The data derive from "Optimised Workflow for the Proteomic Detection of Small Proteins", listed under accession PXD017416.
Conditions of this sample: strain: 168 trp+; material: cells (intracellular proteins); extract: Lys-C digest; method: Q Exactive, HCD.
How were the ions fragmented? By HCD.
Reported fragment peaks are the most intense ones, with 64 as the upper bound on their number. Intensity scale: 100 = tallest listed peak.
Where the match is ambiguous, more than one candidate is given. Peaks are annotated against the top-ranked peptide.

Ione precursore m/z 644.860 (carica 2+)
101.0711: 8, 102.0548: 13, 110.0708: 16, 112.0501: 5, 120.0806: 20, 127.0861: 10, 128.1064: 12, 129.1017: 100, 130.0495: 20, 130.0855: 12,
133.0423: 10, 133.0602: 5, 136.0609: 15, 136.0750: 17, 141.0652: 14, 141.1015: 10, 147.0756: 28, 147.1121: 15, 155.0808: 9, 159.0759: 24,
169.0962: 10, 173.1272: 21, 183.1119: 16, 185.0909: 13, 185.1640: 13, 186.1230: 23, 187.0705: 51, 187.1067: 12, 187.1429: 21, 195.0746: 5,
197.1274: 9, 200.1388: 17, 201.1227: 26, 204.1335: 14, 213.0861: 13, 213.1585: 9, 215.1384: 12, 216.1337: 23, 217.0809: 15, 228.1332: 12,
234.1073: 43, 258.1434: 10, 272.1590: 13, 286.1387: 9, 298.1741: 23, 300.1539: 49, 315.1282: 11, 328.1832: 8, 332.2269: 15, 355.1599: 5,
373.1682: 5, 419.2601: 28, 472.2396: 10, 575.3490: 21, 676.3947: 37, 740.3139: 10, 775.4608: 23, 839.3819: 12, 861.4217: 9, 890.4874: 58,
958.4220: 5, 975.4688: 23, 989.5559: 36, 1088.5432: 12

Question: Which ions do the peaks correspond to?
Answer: 102.0548 E immonium, 129.1017 y1-H2O, 130.0855 y1-NH3, 147.1121 y1, 159.0759 a2, 186.1230 y2-H2O, 187.0705 b2, 187.1067 y2-NH3, 204.1335 y2, 258.1434 internal VTG, 272.1590 a3, 300.1539 b3, 328.1832 internal IVD, 332.2269 y3, 373.1682 internal DVTG, 419.2601 y4, 575.3490 y6, 676.3947 y7, 775.4608 y8, 890.4874 y9, 989.5559 y10

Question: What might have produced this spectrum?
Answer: GEIVDVTGVSKGK
ID confidence: near certain
Lower-ranked matches: none found

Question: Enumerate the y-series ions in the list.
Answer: y1, y2, y3, y4, y6, y7, y8, y9 and y10.

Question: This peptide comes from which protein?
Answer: Large ribosomal subunit protein uL3 (rplC, P42920), residues 105 to 117.